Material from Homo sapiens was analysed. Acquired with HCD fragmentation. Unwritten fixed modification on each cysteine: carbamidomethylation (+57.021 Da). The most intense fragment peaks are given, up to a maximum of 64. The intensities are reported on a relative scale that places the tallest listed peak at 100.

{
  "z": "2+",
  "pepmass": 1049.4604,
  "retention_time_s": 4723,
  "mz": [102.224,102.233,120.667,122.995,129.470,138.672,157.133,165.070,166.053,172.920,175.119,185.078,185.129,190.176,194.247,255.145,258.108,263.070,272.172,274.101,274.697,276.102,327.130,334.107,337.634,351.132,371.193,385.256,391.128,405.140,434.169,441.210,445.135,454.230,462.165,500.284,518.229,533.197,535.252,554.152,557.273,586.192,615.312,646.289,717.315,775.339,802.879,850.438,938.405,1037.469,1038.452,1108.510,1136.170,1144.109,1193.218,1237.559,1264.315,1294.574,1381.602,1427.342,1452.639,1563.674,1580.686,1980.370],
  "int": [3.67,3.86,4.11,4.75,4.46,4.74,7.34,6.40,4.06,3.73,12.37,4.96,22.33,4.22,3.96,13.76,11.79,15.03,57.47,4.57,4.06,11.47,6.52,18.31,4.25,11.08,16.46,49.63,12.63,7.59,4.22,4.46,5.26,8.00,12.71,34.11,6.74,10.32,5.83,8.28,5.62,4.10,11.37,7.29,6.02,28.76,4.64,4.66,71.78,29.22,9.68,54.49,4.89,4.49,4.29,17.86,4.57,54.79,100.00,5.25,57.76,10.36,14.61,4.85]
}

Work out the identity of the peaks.
157.133 a2; 175.119 y1; 185.129 b2; 255.145 y2-NH3; 258.108 AAD internal; 263.070 DM[Oxidation] internal; 272.172 y2; 276.102 M[Oxidation]Q internal; 334.107 ADM[Oxidation] internal; 371.193 b4; 385.256 y3; 391.128 DM[Oxidation]Q internal; 434.169 M[Oxidation]QAS internal; 454.230 b5-CH4SO; 462.165 ADM[Oxidation]Q internal; 500.284 y4; 518.229 b5; 554.152 YCDD internal; 615.312 y5; 646.289 b6; 775.339 y6; 938.405 y7; 1037.469 y8; 1108.510 y9; 1237.559 y10; 1294.574 y11; 1381.602 y12; 1452.639 y13; 1563.674 y14-NH3; 1580.686 y14

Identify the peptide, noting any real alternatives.
LAADM[Oxidation]QASGEAVYCDDIPR
Chance of being right: 0.99